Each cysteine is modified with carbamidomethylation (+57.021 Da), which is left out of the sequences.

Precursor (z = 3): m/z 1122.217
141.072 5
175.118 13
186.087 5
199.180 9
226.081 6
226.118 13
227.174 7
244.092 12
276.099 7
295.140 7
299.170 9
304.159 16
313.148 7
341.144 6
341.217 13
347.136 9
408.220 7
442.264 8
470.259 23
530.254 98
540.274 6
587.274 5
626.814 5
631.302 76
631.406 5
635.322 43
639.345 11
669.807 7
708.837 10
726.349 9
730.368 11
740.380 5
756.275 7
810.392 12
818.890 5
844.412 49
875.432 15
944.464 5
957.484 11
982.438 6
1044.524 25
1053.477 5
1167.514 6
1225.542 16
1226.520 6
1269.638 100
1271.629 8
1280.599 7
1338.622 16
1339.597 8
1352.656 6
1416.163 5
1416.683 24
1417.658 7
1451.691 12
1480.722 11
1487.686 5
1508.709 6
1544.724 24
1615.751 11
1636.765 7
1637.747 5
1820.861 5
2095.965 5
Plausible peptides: {"LINEPGGEGGEGDLLGQLAGAM[Oxidation]PQSINVTPEER": "99%"}
Molecular formula: C141H230N40O53S
Calculated monoisotopic mass: 3363.6253 Da
Intensity explained: 85%
Observed mass: 3363.629 Da
Order not fixed by the main ion series: P5-E8, G9-E11, G12-D13, P23-Q24, P30-E31
Marked peaks: 175.118 is y1, 186.087 is GQ internal, 199.180 is a2, 226.081 is NE-H2O internal, 226.118 is PQ internal, 227.174 is b2, 244.092 is NE internal, 276.099 is GAM[Oxidation] internal, 295.140 is PQS-H2O internal, 299.170 is LGQ internal, 304.159 is y2, 313.148 is PQS internal, 341.144 is NEP internal, 341.217 is b3, 347.136 is AGAM[Oxidation] internal, 442.264 is a4, 470.259 is b4, 530.254 is y4, 540.274 is PQSIN internal, 626.814 is y11-NH3^2, 631.302 is y5, 635.322 is y11^2, 639.345 is PQSINV internal, 708.837 is y12^2, 730.368 is y6, 810.392 is b8, 844.412 is y7, 957.484 is y8, 1044.524 is y9, 1053.477 is b11, 1225.542 is b13, 1269.638 is y11, 1338.622 is b14, 1416.683 is y12, 1451.691 is b15, 1480.722 is a16, 1487.686 is y13, 1508.709 is b16, 1544.724 is y14, 1615.751 is y15, 1636.765 is b17, 1820.861 is b19, 2095.965 is b22

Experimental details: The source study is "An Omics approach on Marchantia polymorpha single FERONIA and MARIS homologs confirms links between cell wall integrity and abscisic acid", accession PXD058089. Biological source: Marchantia polymorpha. Recorded for this sample: run type: fraction series; material: thallus with rhizoids; pooled conditions: Tak-1, Tak-2, Mpfer-1, Mpmri-1; extract: strong cation exchange fractionation; fraction: SCX fraction 6. Protease for the digest: trypsin. Acquired on Q Exactive Plus with HCD.